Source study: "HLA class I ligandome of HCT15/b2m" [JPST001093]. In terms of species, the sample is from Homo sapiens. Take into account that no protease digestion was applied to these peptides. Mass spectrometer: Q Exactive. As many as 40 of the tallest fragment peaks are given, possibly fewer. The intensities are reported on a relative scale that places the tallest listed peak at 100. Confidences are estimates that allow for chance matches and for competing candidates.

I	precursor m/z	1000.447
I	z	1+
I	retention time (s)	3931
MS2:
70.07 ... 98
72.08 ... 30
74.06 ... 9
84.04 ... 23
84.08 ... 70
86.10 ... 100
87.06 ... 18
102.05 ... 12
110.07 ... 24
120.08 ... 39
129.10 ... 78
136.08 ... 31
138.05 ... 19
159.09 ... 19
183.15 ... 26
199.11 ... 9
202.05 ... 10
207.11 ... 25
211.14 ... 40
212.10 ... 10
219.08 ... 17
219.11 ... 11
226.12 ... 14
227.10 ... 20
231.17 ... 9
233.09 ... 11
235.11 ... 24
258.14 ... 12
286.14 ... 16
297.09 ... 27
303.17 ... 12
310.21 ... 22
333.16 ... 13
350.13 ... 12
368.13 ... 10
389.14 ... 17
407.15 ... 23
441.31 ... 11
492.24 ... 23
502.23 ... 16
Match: SFDGIIAMM[Oxidation]
Estimated confidence: weak, 55%
Also possible: SFDGIIAM[Oxidation]M, weak, 40%
Same sequence; the site is what is uncertain.
Source protein: Transcription elongation factor SPT4 (SUPT4H1, P63272); Protein positions: 56-64; Organism: Homo sapiens; Precursor neutral mass: 999.440 Da
Fragment assignments under the best match: {"86.10": "imm. L/I", "120.08": "imm. F", "297.09": "y2", "207.11": "a2", "235.11": "b2", "407.15": "b4", "389.14": "b4-H2O", "286.14": "int(DGI)", "502.23": "b5-H2O", "102.05": "y1-CH4SO", "350.13": "b3", "233.09": "y2-CH4SO", "368.13": "y3"}